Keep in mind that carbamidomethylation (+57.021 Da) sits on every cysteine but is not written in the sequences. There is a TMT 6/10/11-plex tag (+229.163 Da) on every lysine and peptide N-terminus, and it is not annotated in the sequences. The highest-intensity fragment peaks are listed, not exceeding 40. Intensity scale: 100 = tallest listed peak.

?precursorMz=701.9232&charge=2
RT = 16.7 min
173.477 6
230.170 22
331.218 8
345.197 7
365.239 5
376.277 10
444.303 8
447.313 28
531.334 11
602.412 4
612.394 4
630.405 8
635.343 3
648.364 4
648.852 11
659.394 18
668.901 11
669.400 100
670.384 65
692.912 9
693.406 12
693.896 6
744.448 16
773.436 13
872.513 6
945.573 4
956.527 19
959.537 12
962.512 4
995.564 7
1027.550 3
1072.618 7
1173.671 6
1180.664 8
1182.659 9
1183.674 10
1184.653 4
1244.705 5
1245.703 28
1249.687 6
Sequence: TLSVNPDAK (99%)
Elemental formula: C56[13C]8H109N13[15N]2O19; Theoretical neutral mass: 1401.8233 Da; Precursor error: +6.1 ppm; Intensity explained: 41%; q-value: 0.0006; Order not shown by the fragments: P6-D7
Assignments: 230.170 -> cleaved tag, 331.218 -> b1, 376.277 -> y1, 444.303 -> b2, 447.313 -> y2, 531.334 -> b3, 602.412 -> a4, 612.394 -> b4-18, 630.405 -> b4, 659.394 -> y4, 692.912 -> p-18^2, 693.406 -> p-17^2, 744.448 -> b5, 773.436 -> y5, 872.513 -> y6, 956.527 -> b7, 959.537 -> y7, 1072.618 -> y8

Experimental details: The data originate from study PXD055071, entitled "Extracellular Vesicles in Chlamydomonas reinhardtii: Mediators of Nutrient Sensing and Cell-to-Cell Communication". The sample is from Chlamydomonas reinhardtii. Conditions of this sample: material: extracellular vesicles from culture medium. Digestion protease: trypsin. Fragmentation was carried out by HCD, with Orbitrap Fusion as the instrument.